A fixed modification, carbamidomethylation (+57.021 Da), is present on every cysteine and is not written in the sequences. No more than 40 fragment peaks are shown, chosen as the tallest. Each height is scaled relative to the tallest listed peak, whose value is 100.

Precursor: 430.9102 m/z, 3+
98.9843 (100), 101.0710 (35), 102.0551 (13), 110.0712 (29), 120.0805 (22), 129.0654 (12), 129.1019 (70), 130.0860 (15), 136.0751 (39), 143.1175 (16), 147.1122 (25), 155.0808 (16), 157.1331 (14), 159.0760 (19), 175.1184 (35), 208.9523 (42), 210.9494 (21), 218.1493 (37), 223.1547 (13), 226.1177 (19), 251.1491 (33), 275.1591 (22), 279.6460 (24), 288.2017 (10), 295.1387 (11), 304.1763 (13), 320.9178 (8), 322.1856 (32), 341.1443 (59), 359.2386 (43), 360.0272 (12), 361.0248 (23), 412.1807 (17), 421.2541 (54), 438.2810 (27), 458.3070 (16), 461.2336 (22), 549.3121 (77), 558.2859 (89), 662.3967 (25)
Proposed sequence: HLAVQLAPGADAK (near certain)
Modified residues: none
Elemental formula: C57H95N17O17
Theoretical neutral mass: 1289.7092 Da
Precursor error: -0.3 ppm
Explained intensity: 61%
Cleavages seen: 9 of 12
Protein: RNA helicase (PHATRDRAFT_27821, B7G0R3)
Protein's organism: Phaeodactylum tricornutum
Observed mass: 1289.709 Da
Order not fixed by the main ion series: H1-L2, G9-D11
Fragment matches: {"y1": 147.1122, "y2": 218.1493, "y5": 461.2336, "y6": 558.2859, "y6^2+": 279.6460, "b2": 251.1491, "b3": 322.1856, "b4": 421.2541, "b5": 549.3121, "b5^2+": 275.1591, "b6": 662.3967, "y1-H2O": 129.1019, "y1-NH3": 130.0860, "b3-H2O": 304.1763, "a2": 223.1547, "int. GA": 129.0654, "int. PG": 155.0808, "int. APG": 226.1177, "int. PGAD": 341.1443, "int. PGADA": 412.1807, "immonium Q": 101.0710, "immonium H": 110.0712}

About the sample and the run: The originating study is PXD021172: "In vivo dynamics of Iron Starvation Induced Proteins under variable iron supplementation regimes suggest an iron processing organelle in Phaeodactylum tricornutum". Sample: Phaeodactylum tricornutum. Proteins were subjected to digestion with trypsin. Spectrometer: Q Exactive Plus.